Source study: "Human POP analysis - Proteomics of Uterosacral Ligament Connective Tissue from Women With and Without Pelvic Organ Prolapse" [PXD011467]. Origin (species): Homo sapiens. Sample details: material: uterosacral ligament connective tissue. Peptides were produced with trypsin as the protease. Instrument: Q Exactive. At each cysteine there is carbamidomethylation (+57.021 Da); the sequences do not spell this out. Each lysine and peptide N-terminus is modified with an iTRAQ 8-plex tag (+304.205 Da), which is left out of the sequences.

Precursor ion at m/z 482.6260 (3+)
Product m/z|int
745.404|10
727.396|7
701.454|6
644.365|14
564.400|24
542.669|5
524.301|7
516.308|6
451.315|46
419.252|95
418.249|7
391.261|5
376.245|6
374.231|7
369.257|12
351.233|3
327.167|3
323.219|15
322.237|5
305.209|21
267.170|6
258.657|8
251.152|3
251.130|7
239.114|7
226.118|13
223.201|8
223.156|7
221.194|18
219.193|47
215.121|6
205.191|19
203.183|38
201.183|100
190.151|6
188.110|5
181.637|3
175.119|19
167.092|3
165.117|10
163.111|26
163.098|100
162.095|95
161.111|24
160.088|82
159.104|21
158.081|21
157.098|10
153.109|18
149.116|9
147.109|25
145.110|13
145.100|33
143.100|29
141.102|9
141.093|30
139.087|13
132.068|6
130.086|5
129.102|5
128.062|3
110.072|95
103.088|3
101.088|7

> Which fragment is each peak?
{"y1 +K": 451.32, "y2 +L": 564.40, "y3 +H": 701.45, "y3^2": 351.23, "b1 +N": 419.25, "b2 +P": 516.31, "b3 +Q": 644.37, "b4 +T": 745.40, "b4-H2O": 727.40, "a1": 391.26, "internal PQT": 327.17, "H immonium": 110.07, "whole tag": 305.21}

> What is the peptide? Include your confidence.
NPQTHLK
Confidence: 0.99

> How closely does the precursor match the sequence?
Expected m/z 482.6277; deviation -3.5 ppm.

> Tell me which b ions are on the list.
b1, b2, b3 and b4.

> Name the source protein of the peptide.
Catalase (CAT, P04040), residues 171 to 177 (shared; other genes: 1).